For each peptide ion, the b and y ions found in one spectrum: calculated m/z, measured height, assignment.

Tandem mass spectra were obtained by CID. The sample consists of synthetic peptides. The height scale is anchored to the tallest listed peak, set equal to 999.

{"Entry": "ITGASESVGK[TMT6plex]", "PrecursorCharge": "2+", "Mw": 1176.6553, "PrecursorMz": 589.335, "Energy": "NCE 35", "msms": [[215.139, 20, "b2"], [272.160, 20, "b3"], [343.198, 30, "b4"], [374.724, 20, "y5^2+"], [376.276, 310, "y1"], [418.240, 20, "y6^2+"], [430.230, 30, "b5"], [433.297, 999, "y2"], [482.269, 110, "y8^2+"], [532.366, 360, "y3"], [559.272, 190, "b6"], [619.398, 310, "y4"], [646.304, 30, "b7"], [745.373, 250, "b8"], [748.440, 130, "y5"], [802.394, 50, "b9"], [835.472, 140, "y6"], [906.509, 10, "y7"], [963.531, 50, "y8"], [1064.578, 10, "y9"]]}

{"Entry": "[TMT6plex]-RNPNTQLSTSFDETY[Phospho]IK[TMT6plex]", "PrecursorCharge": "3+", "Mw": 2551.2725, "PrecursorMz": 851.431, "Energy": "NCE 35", "msms": [[356.209, 40, "b4^2+"], [376.276, 280, "y1"], [386.271, 50, "b1"], [406.732, 30, "b5^2+"], [417.222, 10, "y4^2+"], [470.762, 130, "b6^2+"], [489.360, 190, "y2"], [500.314, 60, "b2"], [527.304, 210, "b7^2+"], [539.257, 20, "y6^2+"], [570.820, 170, "b8^2+"], [612.791, 80, "y7^2+"], [621.344, 110, "b9^2+"], [656.307, 60, "y8^2+"], [664.860, 170, "b10^2+"], [711.410, 30, "b4"], [732.389, 160, "y3"], [738.394, 130, "b11^2+"], [750.347, 30, "y10^2+"], [795.907, 999, "b12^2+"], [806.889, 170, "y11^2+"], [812.458, 320, "b5"], [833.437, 559, "y4"], [860.429, 90, "b13^2+"], [910.952, 80, "b14^2+"], [940.516, 60, "b6"], [962.480, 40, "y5"], [978.464, 30, "y14^2+"], [1026.990, 50, "y15^2+"], [1032.467, 130, "b15^2+"], [1053.600, 80, "b7"], [1077.507, 180, "y6"], [1084.011, 40, "y16^2+"], [1089.009, 110, "b16^2+"], [1140.632, 70, "b8"], [1224.575, 80, "y7"], [1241.680, 30, "b9"], [1311.607, 100, "y8"], [1328.712, 20, "b10"], [1412.655, 50, "y9"], [1475.780, 10, "b11"], [1499.687, 60, "y10"], [1590.807, 20, "b12"], [1612.771, 20, "y11"]]}

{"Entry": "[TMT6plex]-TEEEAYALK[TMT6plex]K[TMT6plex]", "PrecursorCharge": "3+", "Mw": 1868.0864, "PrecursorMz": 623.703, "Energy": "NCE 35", "msms": [[188.642, 30, "y1^2+"], [331.218, 130, "b1"], [367.270, 130, "y2^2+"], [376.276, 440, "y1"], [423.812, 410, "y3^2+"], [459.331, 310, "y4^2+"], [460.260, 410, "b2"], [540.863, 350, "y5^2+"], [576.381, 999, "y6^2+"], [589.303, 260, "b3"], [640.903, 509, "y7^2+"], [705.424, 689, "y8^2+"], [718.346, 390, "b4"], [733.534, 330, "y2"], [747.416, 769, "b9^2+"], [769.945, 390, "y9^2+"], [789.383, 270, "b5"], [846.618, 240, "y3"], [917.655, 130, "y4"], [952.446, 200, "b6"], [1023.483, 170, "b7"], [1080.718, 40, "y5"], [1136.567, 50, "b8"], [1151.755, 30, "y6"], [1538.883, 10, "y9"]]}

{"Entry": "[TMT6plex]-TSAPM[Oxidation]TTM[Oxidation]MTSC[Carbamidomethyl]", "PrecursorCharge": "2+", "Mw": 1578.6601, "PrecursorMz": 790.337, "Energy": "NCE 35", "msms": [[266.081, 150, "y2"], [331.218, 50, "b1"], [367.128, 150, "y3"], [418.250, 150, "b2"], [489.287, 999, "b3"], [498.169, 150, "y4"], [586.340, 100, "b4"], [645.204, 500, "y5"], [733.375, 350, "b5"], [746.252, 550, "y6"], [834.423, 200, "b6"], [847.299, 150, "y7"], [935.471, 500, "b7"], [1082.506, 250, "b8"], [1091.388, 850, "y9"], [1213.546, 250, "b9"], [1314.594, 350, "b10"], [1401.626, 100, "b11"]]}

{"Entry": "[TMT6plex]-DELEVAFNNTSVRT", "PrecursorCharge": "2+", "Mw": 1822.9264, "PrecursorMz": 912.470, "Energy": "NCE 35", "msms": [[276.167, 15, "y2"], [345.197, 303, "b1"], [462.267, 45, "y4"], [474.240, 394, "b2"], [563.315, 61, "y5"], [587.324, 272, "b3"], [677.358, 76, "y6"], [716.366, 999, "b4"], [791.401, 197, "y7"], [815.435, 726, "b5"], [852.941, 848, "b13^2+"], [886.472, 560, "b6"], [938.469, 288, "y8"], [1009.506, 681, "y9"], [1033.540, 227, "b7"], [1108.575, 605, "y10"], [1147.583, 76, "b8"], [1237.617, 348, "y11"], [1261.626, 91, "b9"], [1350.701, 288, "y12"], [1362.674, 45, "b10"], [1449.706, 30, "b11"], [1479.744, 197, "y13"], [1548.774, 30, "b12"]]}

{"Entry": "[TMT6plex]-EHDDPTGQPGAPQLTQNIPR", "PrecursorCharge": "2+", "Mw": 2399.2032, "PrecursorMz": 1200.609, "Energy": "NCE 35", "msms": [[359.213, 30, "b1"], [496.272, 50, "b2"], [499.299, 20, "y4"], [611.299, 350, "b3"], [627.357, 30, "y5"], [632.294, 10, "b10^2+"], [667.812, 60, "b11^2+"], [726.326, 999, "b4"], [728.405, 100, "y6"], [789.423, 10, "y15^2+"], [823.378, 10, "b5"], [841.489, 40, "y7"], [924.426, 30, "b6"], [952.977, 10, "y18^2+"], [981.448, 50, "b7"], [1008.485, 20, "b17^2+"], [1021.506, 70, "y19^2+"], [1066.600, 360, "y9"], [1109.506, 400, "b8"], [1113.553, 10, "b19^2+"], [1137.637, 80, "y10"], [1263.580, 30, "b10"], [1291.712, 549, "y12"], [1334.617, 160, "b11"], [1419.770, 20, "y13"], [1476.792, 60, "y14"], [1559.729, 10, "b13"], [1577.839, 10, "y15"], [1672.813, 10, "b14"], [1674.892, 579, "y16"], [1773.860, 40, "b15"], [1789.919, 130, "y17"], [1904.946, 10, "y18"]]}

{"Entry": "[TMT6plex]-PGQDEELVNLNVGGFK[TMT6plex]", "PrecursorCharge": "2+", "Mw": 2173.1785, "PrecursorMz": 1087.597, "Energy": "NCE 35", "msms": [[376.276, 210, "y1"], [384.244, 40, "b2"], [512.303, 140, "b3"], [523.344, 150, "y2"], [580.366, 240, "y3"], [627.330, 999, "b4"], [637.387, 949, "y4"], [645.393, 10, "y10^2+"], [736.456, 420, "y5"], [756.373, 310, "b5"], [774.435, 10, "y12^2+"], [850.498, 669, "y6"], [885.415, 799, "b6"], [963.582, 410, "y7"], [998.499, 869, "b7"], [1077.625, 210, "y8"], [1097.568, 719, "b8"], [1176.694, 470, "y9"], [1211.611, 619, "b9"], [1289.778, 430, "y10"], [1324.695, 519, "b10"], [1418.820, 280, "y11"], [1438.738, 549, "b11"], [1537.806, 529, "b12"], [1547.863, 779, "y12"], [1594.827, 170, "b13"], [1651.849, 110, "b14"], [1662.890, 140, "y13"], [1790.949, 30, "y14"], [1798.917, 210, "b15"], [1847.970, 40, "y15"]]}

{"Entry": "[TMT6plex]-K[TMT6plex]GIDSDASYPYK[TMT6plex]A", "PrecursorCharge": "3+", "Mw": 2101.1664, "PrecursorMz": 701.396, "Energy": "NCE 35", "msms": [[294.218, 10, "b1^2+"], [322.728, 20, "b2^2+"], [354.218, 80, "y4^2+"], [379.270, 40, "b3^2+"], [435.750, 60, "y5^2+"], [436.784, 739, "b4^2+"], [447.313, 130, "y2"], [480.300, 30, "b5^2+"], [537.813, 999, "b6^2+"], [572.298, 20, "y8^2+"], [573.332, 300, "b7^2+"], [587.428, 20, "b1"], [610.376, 120, "y3"], [616.848, 460, "b8^2+"], [673.327, 20, "y10^2+"], [707.429, 559, "y4"], [746.906, 40, "b10^2+"], [828.438, 30, "b11^2+"], [870.492, 120, "y5"], [872.561, 30, "b4"], [957.524, 90, "y6"], [959.593, 10, "b5"], [1028.561, 190, "y7"], [1074.620, 30, "b6"], [1143.588, 10, "y8"], [1145.657, 20, "b7"], [1230.620, 130, "y9"], [1232.689, 60, "b8"], [1345.647, 10, "y10"], [1395.752, 40, "b9"]]}

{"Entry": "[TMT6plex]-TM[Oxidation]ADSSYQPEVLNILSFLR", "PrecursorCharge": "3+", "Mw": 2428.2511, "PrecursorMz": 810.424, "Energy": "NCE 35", "msms": [[288.203, 63, "y2"], [331.218, 13, "b1"], [431.761, 126, "y7^2+"], [435.271, 177, "y3"], [478.253, 63, "b2"], [488.303, 38, "y8^2+"], [522.303, 847, "y4"], [537.837, 51, "y9^2+"], [549.290, 38, "b3"], [602.358, 139, "y10^2+"], [635.388, 367, "y5"], [650.885, 999, "y11^2+"], [664.317, 126, "b4"], [714.914, 152, "y12^2+"], [748.472, 126, "y6"], [751.349, 152, "b5"], [796.446, 126, "y13^2+"], [838.381, 228, "b6"], [839.962, 76, "y14^2+"], [862.515, 303, "y7"], [883.478, 13, "y15^2+"], [940.991, 76, "y16^2+"], [975.599, 215, "y8"], [976.510, 152, "y17^2+"], [1001.445, 164, "b7"], [1050.027, 25, "y18^2+"], [1074.667, 51, "y9"], [1129.503, 898, "b8"], [1203.710, 25, "y10"], [1226.556, 25, "b9"], [1300.762, 316, "y11"], [1355.599, 25, "b10"], [1454.667, 13, "b11"], [1567.751, 25, "b12"]]}

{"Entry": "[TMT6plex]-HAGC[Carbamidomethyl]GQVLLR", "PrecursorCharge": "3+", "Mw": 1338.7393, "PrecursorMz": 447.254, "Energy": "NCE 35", "msms": [[175.119, 155, "y1"], [184.118, 52, "b1^2+"], [201.147, 17, "y3^2+"], [219.637, 121, "b2^2+"], [248.147, 465, "b3^2+"], [250.681, 34, "y4^2+"], [288.203, 258, "y2"], [314.711, 740, "y5^2+"], [328.163, 551, "b4^2+"], [343.221, 17, "y6^2+"], [356.674, 276, "b5^2+"], [367.229, 465, "b1"], [401.287, 930, "y3"], [420.703, 810, "b6^2+"], [423.237, 241, "y7^2+"], [470.237, 276, "b7^2+"], [487.266, 69, "y9^2+"], [495.288, 327, "b3"], [500.355, 999, "y4"], [526.779, 293, "b8^2+"], [583.321, 52, "b9^2+"], [628.414, 224, "y5"], [655.318, 103, "b4"], [685.436, 465, "y6"], [712.340, 86, "b5"], [840.398, 52, "b6"], [845.466, 52, "y7"], [902.488, 17, "y8"]]}

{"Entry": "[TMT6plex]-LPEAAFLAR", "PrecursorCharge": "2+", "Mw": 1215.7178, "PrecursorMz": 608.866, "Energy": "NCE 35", "msms": [[175.119, 20, "y1"], [343.254, 400, "b1"], [437.743, 10, "y8^2+"], [506.309, 10, "y4"], [569.350, 110, "b3"], [577.346, 10, "y5"], [640.387, 30, "b4"], [648.383, 150, "y6"], [711.424, 100, "b5"], [777.425, 10, "y7"], [858.492, 110, "b6"], [874.478, 999, "y8"], [971.576, 70, "b7"], [1042.613, 80, "b8"]]}

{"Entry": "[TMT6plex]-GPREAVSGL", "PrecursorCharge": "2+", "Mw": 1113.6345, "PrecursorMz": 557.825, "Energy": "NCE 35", "msms": [[189.123, 143, "y2"], [276.155, 214, "y3"], [287.192, 143, "b1"], [335.198, 357, "b4^2+"], [370.716, 428, "b5^2+"], [420.250, 500, "b6^2+"], [446.261, 143, "y5"], [463.766, 928, "b7^2+"], [492.277, 999, "b8^2+"], [540.346, 214, "b3"], [740.425, 143, "b5"], [828.457, 285, "y8"], [839.494, 428, "b6"], [926.526, 143, "b7"], [983.547, 143, "b8"]]}